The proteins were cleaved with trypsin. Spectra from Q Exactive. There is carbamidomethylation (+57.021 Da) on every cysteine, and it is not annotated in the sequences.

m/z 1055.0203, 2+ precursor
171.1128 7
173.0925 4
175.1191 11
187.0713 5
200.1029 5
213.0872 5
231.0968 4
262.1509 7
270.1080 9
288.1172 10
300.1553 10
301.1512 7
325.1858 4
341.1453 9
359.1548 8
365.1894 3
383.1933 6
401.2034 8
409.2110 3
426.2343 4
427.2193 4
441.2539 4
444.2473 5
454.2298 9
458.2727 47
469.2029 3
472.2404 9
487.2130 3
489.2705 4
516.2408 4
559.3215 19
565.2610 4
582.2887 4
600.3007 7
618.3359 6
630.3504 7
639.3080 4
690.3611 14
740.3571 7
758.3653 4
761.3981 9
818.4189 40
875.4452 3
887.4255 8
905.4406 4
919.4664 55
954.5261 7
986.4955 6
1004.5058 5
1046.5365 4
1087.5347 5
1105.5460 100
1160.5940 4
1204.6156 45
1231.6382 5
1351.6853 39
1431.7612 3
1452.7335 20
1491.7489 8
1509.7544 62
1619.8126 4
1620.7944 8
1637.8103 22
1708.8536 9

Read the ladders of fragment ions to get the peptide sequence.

The precursor's neutral mass is 2108.026 Da, given m/z 1055.0203 and charge 2+.

y series, read from the C-terminus, starting from water plus a proton (19.018):
y1 175.1191: +156.1013 = R
y2 262.1509: +87.0318 = S
y4 458.2727: +196.1218 = a mass that would fit P + V
y5 559.3215: +101.0488 = T
y6 690.3611: +131.0396 = M
y7 761.3981: +71.0370 = A
y8 818.4189: +57.0208 = G
y9 919.4664: +101.0475 = T
y10 1105.5460: +186.0796 = W
y11 1204.6156: +99.0696 = V
y12 1351.6853: +147.0697 = F
y13 1452.7335: +101.0482 = T
y14 1509.7544: +57.0209 = G
y15 1637.8103: +128.0559 = Q
y16 1708.8536: +71.0433 = A
From the end of the y ladder to the whole peptide (MH+): 400.18 = an unassigned stretch

b ladder from the N-terminus, baseline proton = 1.007:
b2 171.1128: +170.1055 = a mass that would fit A + V, or G + L/I
b3 300.1553: +129.0425 = E
b4 401.2034: +101.0481 = T
b5 472.2404: +71.0370 = A
b6 600.3007: +128.0603 = Q
b8 758.3653: +158.0646 = a mass that would fit A + S, or G + T
b9 905.4406: +147.0753 = F
b10 1004.5058: +99.0652 = V

From these steps alone: [gap 170.1055]ETAQGTFVWTGAMT[gap 196.1218]SR.

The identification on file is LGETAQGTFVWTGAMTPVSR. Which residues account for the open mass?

Gap 170.1055 -> LG (170.106)
Gap 196.1218 -> PV (196.121)
The peptide's calculated mass is 2108.036 Da.

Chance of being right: 90%
Peak annotations: 171.11 b2+; 173.09 TA internal; 175.12 y1+; 187.07 GE internal; 200.10 AQ internal; 213.09 ET-H2O internal; 231.10 ET internal; 262.15 y2+; 270.11 GET-H2O internal; 288.12 GET internal; 300.16 b3+; 301.15 TAQ internal; 359.15 GETA internal; 383.19 b4-H2O+; 401.20 b4+; 444.25 a5+; 454.23 b5-H2O+; 458.27 y4+; 472.24 b5+; 559.32 y5+; 582.29 b6-H2O+; 600.30 b6+; 639.31 b7-H2O+; 690.36 y6+; 740.36 b8-H2O+; 758.37 b8+; 761.40 y7+; 818.42 y8+; 887.43 b9-H2O+; 905.44 b9+; 919.47 y9+; 986.50 b10-H2O+; 1004.51 b10+; 1087.53 y10-H2O+; 1105.55 y10+; 1204.62 y11+; 1351.69 y12+; 1452.73 y13+; 1491.75 y14-H2O+; 1509.75 y14+; 1619.81 y15-H2O+; 1620.79 y15-NH3+; 1637.81 y15+; 1708.85 y16+